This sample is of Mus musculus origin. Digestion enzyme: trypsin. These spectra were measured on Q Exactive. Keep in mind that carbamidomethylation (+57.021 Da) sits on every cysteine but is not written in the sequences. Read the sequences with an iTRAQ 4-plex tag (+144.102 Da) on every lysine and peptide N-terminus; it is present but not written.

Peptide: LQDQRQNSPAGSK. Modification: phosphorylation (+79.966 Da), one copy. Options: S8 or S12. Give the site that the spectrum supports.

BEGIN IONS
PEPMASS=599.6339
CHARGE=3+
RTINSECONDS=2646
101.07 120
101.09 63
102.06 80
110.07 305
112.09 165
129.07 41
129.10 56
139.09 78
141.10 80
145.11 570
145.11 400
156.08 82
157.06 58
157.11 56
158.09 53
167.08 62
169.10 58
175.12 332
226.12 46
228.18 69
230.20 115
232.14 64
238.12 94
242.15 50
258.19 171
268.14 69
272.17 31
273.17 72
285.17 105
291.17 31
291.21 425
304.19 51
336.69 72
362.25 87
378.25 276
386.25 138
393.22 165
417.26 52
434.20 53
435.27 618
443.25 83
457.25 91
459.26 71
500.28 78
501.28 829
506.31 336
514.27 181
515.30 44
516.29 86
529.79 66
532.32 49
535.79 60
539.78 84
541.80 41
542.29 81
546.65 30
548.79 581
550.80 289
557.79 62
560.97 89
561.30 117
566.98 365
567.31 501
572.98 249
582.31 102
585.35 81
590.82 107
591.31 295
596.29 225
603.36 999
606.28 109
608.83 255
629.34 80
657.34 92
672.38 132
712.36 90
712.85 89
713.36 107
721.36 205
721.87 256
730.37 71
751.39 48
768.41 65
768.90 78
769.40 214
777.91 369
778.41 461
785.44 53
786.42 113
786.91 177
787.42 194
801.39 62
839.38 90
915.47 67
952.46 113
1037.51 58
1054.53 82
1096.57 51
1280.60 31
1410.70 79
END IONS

Ion evidence (y(3) at 435.27, y(4) at 506.31 and y(5) at 603.36) fits S8, not S12. Modification site S8, peptide LQDQRQNS[Phospho]PAGSK.

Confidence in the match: 0.99
Ion assignments: 603.36 is y(5); 501.28 is b(3); 435.27 is y(3); 548.79 is b(8)-H3PO4^2; 145.11 is tag ion; 567.31 is prec-H3PO4^3 13C; 291.21 is y(1); 566.98 is prec-H3PO4^3; 506.31 is y(4); 378.25 is y(2); 721.87 is y(12)-H3PO4^2 13C; 721.36 is y(12)-H3PO4^2; 514.27 is b(7)^2; 258.19 is b(1); 112.09 is imm R-NH3; 393.22 is b(5)^2; 386.25 is b(2); 672.38 is y(6)-H3PO4; 101.07 is imm Q; 230.20 is a(1); 786.42 is y(7)-H3PO4; 285.17 is internal QR; 657.34 is y(11)-H3PO4^2; 457.25 is b(6)^2; 585.35 is y(5)-H2O; 141.10 is internal PA-CO; 629.34 is b(4); 336.69 is y(6)-H3PO4^2; 768.41 is b(5)-NH3; 535.79 is y(9)-H3PO4^2; 169.10 is internal PA; 785.44 is b(5); 417.26 is y(3)-H2O; 1096.57 is b(8)-H3PO4; 226.12 is internal PAG; 129.07 is internal AG